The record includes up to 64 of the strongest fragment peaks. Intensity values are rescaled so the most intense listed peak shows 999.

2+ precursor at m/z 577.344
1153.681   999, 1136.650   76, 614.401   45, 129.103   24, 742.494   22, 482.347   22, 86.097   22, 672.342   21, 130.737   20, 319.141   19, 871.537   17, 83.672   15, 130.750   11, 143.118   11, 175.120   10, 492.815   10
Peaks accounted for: 175.120 -> y1, 672.342 -> y6, 482.347 -> b4, 1153.681 -> prec, 86.097 -> Imm-L/I
Possible peptides:
  RVLLPTGNQR (0.60)
Observed mass: 1152.673 Da

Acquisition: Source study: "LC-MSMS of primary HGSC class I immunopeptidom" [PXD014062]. The sample under study is from Homo sapiens. Recorded for this sample: material: ovarian tumor tissue; clinical group: high-grade serous ovarian carcinoma; extract: MHC class I immunoprecipitated peptides (W6/32). Enzyme field: none; sample not digested. Instrument = Q Exactive HF.